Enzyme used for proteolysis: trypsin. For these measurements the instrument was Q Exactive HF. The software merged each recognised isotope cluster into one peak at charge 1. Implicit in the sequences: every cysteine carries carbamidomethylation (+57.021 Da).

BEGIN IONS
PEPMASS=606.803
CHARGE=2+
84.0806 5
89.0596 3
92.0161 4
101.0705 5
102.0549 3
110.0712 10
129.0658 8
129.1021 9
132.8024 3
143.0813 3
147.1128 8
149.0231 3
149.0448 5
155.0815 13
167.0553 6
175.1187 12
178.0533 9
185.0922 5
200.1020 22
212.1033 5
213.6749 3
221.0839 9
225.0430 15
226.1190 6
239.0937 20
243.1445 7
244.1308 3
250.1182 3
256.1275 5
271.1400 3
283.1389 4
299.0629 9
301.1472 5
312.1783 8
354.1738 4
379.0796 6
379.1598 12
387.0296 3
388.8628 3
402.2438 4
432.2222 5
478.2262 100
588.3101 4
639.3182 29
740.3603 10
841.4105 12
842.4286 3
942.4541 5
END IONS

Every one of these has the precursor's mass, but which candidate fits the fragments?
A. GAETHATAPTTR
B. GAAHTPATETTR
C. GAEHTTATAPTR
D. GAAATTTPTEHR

Answer: D, GAAATTTPTEHR. Compare the matched b and y ions: 2 for A, 4 for B, 2 for C and 9 for D.

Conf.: very high
Fragment matches:
- 639.3182: y5
- 200.1020: b3
- 841.4105: y7
- 175.1187: y1
- 740.3603: y6
- 110.0712: imm H
- 129.0658: b2
- 312.1783: y2
- 243.1445: a4
- 101.0705: a2
- 942.4541: y8
- 354.1738: b5-H2O
- 271.1400: b4
- 102.0549: imm E